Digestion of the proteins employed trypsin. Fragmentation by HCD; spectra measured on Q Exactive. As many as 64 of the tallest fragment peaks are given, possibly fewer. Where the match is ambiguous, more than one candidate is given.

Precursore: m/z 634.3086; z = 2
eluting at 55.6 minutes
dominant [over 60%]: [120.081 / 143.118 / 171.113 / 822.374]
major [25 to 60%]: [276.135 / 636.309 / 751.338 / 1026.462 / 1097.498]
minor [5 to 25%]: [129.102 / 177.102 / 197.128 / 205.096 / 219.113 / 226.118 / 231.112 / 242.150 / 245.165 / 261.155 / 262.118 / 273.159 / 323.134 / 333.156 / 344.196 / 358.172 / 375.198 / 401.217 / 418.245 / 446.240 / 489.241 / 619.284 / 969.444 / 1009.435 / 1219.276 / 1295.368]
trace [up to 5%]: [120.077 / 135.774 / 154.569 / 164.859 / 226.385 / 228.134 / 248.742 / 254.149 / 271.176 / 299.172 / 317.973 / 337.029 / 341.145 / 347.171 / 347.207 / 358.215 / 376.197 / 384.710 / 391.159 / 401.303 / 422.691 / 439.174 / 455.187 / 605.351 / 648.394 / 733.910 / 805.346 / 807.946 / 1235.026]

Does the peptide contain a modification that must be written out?
No, nothing to report.

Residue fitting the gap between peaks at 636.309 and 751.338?
gap=115.029; residue=aspartate (D); residue mass=115.027

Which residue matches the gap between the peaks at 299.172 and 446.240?
A residue mass of 147.068, that of phenylalanine (F), matches the observed gap of 147.068.

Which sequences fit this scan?
GLAGFADFNNNK
P(correct): 99%

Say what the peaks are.
m/z 143.12: a_2
m/z 171.11: b_2
m/z 822.37: y_7
m/z 120.08: F immonium
m/z 751.34: y_6
m/z 1026.46: y_9
m/z 636.31: y_5
m/z 1097.50: y_10
m/z 276.14: int AGF
m/z 177.10: int GF-CO
m/z 489.24: y_4
m/z 969.44: y_8
m/z 242.15: b_3
m/z 375.20: y_3
m/z 418.25: a_5
m/z 262.12: int FN
m/z 261.16: y_2
m/z 205.10: int GF
m/z 219.11: int FA
m/z 619.28: y_5-NH3
m/z 129.10: y_1-H2O
m/z 1009.44: y_9-NH3
m/z 446.24: b_5
m/z 358.17: y_3-NH3
m/z 805.35: y_7-NH3
m/z 391.16: int GFAD
m/z 347.17: int AGFA
m/z 299.17: b_4
m/z 271.18: a_4

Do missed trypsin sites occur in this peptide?
Missed cleavages: none.